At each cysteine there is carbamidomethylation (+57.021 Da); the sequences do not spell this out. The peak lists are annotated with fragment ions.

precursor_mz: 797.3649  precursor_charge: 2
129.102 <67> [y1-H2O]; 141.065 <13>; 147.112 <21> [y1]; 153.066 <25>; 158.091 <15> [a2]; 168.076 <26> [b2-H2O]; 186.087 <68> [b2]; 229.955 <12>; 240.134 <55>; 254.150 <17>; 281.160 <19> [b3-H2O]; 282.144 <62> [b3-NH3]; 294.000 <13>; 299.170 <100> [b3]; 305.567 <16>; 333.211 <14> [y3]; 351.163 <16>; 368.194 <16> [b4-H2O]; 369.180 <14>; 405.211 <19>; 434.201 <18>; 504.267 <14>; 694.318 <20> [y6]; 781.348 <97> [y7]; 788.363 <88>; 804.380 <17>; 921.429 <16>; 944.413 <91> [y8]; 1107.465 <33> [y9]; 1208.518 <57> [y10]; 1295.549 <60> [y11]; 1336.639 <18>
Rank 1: QGLSTYYSSNCSVK, firm
PTMs: only the fixed ones
Monoisotopic mass: 1592.7141 Da
Backbone bonds with an ion: 9 of 13
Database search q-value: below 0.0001
Source protein: Dipeptidyl peptidase 3 (TRIADDRAFT_63309, B3S0Q5)
Location: 164-177
Measured neutral mass: 1592.715 Da
Stretches of unproven order: Q1-G2, S9-C11, S12-V13

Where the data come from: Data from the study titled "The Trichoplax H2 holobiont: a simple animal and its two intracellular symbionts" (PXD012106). Organism of origin: Trichoplax sp. H2. Sample conditions: material: whole animals. Protease used: trypsin. The instrument in this experiment was Q Exactive; ions were fragmented by HCD.